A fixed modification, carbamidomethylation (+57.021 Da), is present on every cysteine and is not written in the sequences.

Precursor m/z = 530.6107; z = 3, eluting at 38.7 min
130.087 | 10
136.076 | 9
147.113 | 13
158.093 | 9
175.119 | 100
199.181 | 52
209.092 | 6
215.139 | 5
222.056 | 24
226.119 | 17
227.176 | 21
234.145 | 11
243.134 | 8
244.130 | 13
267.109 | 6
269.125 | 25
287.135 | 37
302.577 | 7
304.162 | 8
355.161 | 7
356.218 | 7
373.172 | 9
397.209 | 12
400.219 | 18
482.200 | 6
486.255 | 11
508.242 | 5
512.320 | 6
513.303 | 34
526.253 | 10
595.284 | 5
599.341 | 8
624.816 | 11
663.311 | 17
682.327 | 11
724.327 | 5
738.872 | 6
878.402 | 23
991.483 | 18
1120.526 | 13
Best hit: LLDKEISQHEYSK
Confidence in the match: firm
Elemental formula: C70H112N18O24
Theoretical neutral mass: 1588.8097 Da
Explained intensity: 51%
Bonds covered: 11 of 12
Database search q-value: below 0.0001
Precursor neutral mass: 1588.810 Da
Fragment matches: [(199.181, "a2"), (878.402, "y7"), (227.176, "b2"), (991.483, "y8"), (663.311, "y5"), (244.130, "DK internal"), (147.113, "y1"), (1120.526, "y9"), (397.209, "y3"), (624.816, "y10^2+"), (682.327, "y11^2+"), (234.145, "y2"), (486.255, "LDKE internal"), (526.253, "y4"), (130.087, "y1-NH3"), (373.172, "DKE internal"), (136.076, "imm Y"), (599.341, "b5"), (243.134, "EI internal"), (355.161, "DKE-H2O internal"), (738.872, "y12^2+"), (267.109, "HE internal"), (482.200, "SQHE internal"), (215.139, "EI-CO internal"), (508.242, "y4-H2O")]

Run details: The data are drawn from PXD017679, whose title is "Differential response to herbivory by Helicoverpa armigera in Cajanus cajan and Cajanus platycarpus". The sample originates from Cajanus cajan. Experimental condition: material: leaf. The peptides come from proteins digested with trypsin. Mass spectrometer: Q Exactive HF.